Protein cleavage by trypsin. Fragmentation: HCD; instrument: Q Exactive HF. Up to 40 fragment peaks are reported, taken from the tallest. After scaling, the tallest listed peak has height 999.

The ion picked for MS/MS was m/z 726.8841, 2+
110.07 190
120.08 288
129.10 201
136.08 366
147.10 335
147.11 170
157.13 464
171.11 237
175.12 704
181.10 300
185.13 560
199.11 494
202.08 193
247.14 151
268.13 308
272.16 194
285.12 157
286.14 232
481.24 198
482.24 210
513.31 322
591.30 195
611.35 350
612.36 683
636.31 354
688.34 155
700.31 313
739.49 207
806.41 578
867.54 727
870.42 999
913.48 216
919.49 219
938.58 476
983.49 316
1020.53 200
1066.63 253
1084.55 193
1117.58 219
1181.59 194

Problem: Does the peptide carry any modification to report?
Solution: Yes, it carries oxidation on M11.

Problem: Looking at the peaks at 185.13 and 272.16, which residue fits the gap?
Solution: The separation is 87.03, consistent with serine (S) at residue mass 87.03.

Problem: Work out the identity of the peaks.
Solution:
y1 175.12
y5 700.31
y7 870.42
y8 983.49
y9 1084.55
y10 1181.59
y10++ 591.30
b2 185.13
b3 272.16
y5-CH4SO 636.31
y7-CH4SO 806.41
y8-CH4SO 919.49
a2 157.13
int SPT-H2O 268.13
int SPT 286.14
imm(Y) 136.08

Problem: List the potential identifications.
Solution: ALSPTIGLSQM[Oxidation]YR
Confidence in the match: almost certain, 99%

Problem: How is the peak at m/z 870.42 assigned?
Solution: m/z 870.42 is identified as y7, representing the last 7 residues (GLSQMYR), charge 1+.

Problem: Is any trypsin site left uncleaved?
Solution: No missed cleavages.